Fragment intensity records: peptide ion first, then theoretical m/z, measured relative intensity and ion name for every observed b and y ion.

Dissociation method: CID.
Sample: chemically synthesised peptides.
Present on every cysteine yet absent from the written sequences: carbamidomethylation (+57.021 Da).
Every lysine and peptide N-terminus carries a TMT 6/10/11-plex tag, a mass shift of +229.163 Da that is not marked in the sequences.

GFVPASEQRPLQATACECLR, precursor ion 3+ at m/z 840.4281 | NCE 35
287.192[0.06] b1
288.203[0.02] y2
404.676[0.01] y6^2
434.260[0.28] b2
448.234[0.14] y3
455.199[0.01] y7^2
490.718[0.03] y8^2
533.328[0.47] b3
577.276[0.03] y4
601.330[0.31] b9^2
630.381[0.02] b4
649.856[0.04] b10^2
659.816[0.04] y11^2
701.418[0.13] b5
706.398[0.07] b11^2
737.307[0.13] y5
770.428[0.19] b12^2
788.450[0.13] b6
801.896[0.77] y13^2
805.946[0.19] b13^2
808.344[0.74] y6
856.470[0.08] b14^2
866.417[0.03] y14^2
891.989[0.18] b15^2
909.392[0.10] y7
909.933[0.08] y15^2
917.493[0.50] b7
945.451[0.05] y16^2
972.004[0.11] b16^2
980.429[0.14] y8
993.978[1.00] y17^2
1036.525[0.38] b17^2
1043.512[0.25] y18^2
1045.552[0.07] b8
1108.487[0.08] y9
1116.541[0.25] b18^2
1173.083[0.21] b19^2
1201.653[0.02] b9
1221.571[0.02] y10
1318.624[0.39] y11
1539.848[0.03] b12

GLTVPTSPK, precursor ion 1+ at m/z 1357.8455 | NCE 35
400.276[0.02] b2
473.328[0.25] y2
501.323[0.12] b3
560.361[0.08] y3
600.392[0.28] b4
661.408[0.02] y4
758.461[1.00] y5
798.492[0.07] b6
857.529[0.12] y6
885.524[0.17] b7
958.577[0.08] y7
982.577[0.01] b8
1071.661[0.04] y8

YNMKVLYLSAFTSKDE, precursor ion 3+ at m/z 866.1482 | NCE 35
393.234[0.01] b1
498.291[0.15] b4^2
507.276[0.03] b2
513.769[0.01] y7^2
547.825[0.26] b5^2
557.285[0.01] y8^2
604.367[0.72] b6^2
613.827[0.02] y9^2
620.345[0.11] y3
638.317[0.03] b3
685.899[1.00] b7^2
695.359[0.02] y10^2
707.377[0.27] y4
742.441[0.86] b8^2
751.901[0.10] y11^2
785.957[0.70] b9^2
801.435[0.20] y12^2
808.425[0.48] y5
821.476[0.49] b10^2
895.010[0.27] b11^2
945.534[0.26] b12^2
955.493[0.39] y6
980.064[0.14] y13^2
989.050[0.04] b13^2
995.575[0.06] b4
1026.531[0.23] y7
1045.584[0.05] y14^2
1094.643[0.03] b5
1102.605[0.13] y15^2
1113.562[0.40] y8
1167.679[0.03] b14^2
1207.727[0.06] b6
1225.192[0.02] b15^2
1226.647[0.16] y9
1370.791[0.03] b7
1389.710[0.16] y10
1483.875[0.03] b8
1502.794[0.05] y11
1570.907[0.01] b9
1601.862[0.02] y12
1789.012[0.01] b11

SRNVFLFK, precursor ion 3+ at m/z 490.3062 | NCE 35
188.642[0.02] y1^2
237.155[0.30] b2^2
262.176[0.04] y2^2
294.177[0.19] b3^2
317.202[0.02] b1
318.718[0.03] y3^2
343.711[0.13] b4^2
376.276[0.55] y1
392.252[0.02] y4^2
417.245[0.33] b5^2
441.786[0.02] y5^2
473.303[0.06] b2
473.787[0.38] b6^2
523.344[1.00] y2
547.321[0.20] b7^2
576.858[0.03] y7^2
587.346[0.02] b3
636.428[0.59] y3
686.415[0.06] b4
783.497[0.16] y4
833.483[0.07] b5
882.565[0.07] y5
946.567[0.07] b6
996.608[0.03] y6
1093.636[0.03] b7

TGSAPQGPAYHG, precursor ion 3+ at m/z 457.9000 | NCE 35
213.098[0.12] y2
272.629[0.17] y5^2
301.140[0.10] y6^2
331.218[0.23] b1
365.169[0.02] y7^2
376.162[0.15] y3
388.239[0.05] b2
413.696[0.51] y8^2
447.199[0.11] y4
449.214[0.80] y9^2
475.271[0.10] b3
521.241[0.01] y11^2
544.251[0.51] y5
546.308[0.40] b4
601.273[1.00] y6
643.361[0.02] b5
648.830[0.02] b11^2
729.331[0.06] y7
771.420[0.05] b6
826.384[0.05] y8
828.441[0.06] b7